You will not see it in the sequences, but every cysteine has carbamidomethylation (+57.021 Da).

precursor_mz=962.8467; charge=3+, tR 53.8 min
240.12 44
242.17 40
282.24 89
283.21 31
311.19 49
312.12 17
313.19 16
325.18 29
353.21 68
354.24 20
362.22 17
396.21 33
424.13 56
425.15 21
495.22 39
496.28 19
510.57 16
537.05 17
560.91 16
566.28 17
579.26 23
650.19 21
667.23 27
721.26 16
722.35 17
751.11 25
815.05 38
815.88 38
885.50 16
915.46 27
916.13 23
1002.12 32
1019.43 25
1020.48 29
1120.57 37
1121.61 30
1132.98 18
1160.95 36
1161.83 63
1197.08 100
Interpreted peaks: 722.35 = y6; 1019.43 = y9 +PLS; 510.57 = y9 2+; 1120.57 = y10 +T; 560.91 = y10 2+; 751.11 = y14 2+; 815.05 = y15 2+ +K; 1160.95 = y21 2+; 915.46 = y26 3+; 240.12 = b3 +AAP; 311.19 = b4 +A; 424.13 = b5 +L; 495.22 = b6 +A; 566.28 = b7 +A; 396.21 = a5; 425.15 = b5 M+1; 1121.61 = y10 M+1
Matches:
- AAPALAAGCTFIIKPAPDTPLSAYELAR via the M+1 peak (unlikely)
Precursor neutral mass: 2885.518 Da (M+1 peak)

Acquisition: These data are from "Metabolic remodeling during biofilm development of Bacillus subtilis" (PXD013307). Sampled organism(s): Bacillus subtilis subsp. subtilis NCIB 3610 = ATCC 6051 = DSM 10. Proteins were proteolysed with trypsin. Spectra were acquired by HCD fragmentation. The fragment scans are low resolution (about ±0.5 m/z).